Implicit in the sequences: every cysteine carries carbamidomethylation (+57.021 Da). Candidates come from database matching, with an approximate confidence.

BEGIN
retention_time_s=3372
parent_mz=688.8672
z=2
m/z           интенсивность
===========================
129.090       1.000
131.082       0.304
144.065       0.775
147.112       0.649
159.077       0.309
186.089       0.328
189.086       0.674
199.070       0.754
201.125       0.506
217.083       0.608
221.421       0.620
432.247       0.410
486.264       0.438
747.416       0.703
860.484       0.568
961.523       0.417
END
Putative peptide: GAGTETITITGVEK (confidence 90%)
Theoretical neutral mass: 1375.7195 Da; Intensity explained: 23%; Bonds covered: 4 of 13; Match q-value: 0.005; Source protein: UDP-N-acetylglucosamine 1-carboxyvinyltransferase 1 (murA1, Q97NQ4); Location: 211-224; Organism: Streptococcus pneumoniae
Matched peaks: 747.416 y7; 147.112 y1; 432.247 y4; 186.089 b3

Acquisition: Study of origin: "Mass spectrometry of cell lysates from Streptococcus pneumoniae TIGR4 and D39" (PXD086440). The study covers Streptococcus pneumoniae TIGR4 and Streptococcus pneumoniae D39. Cell lysates of Streptococcus pneumoniae strains TIGR4, a TIGR4 prp deletion mutant and D39 were fractionated by size-exclusion chromatography to identify an unknown protease. Protein bands from SDS-PAGE of the collected fractions were excised and identified by LC-MS/MS. Sample conditions: strain: TIGR4; genotype: wild type; material: cell lysate; extract: size-exclusion fractions 4-5, >10 kDa, SDS-PAGE band. Digest: trypsin. Data were collected on Q Exactive HF.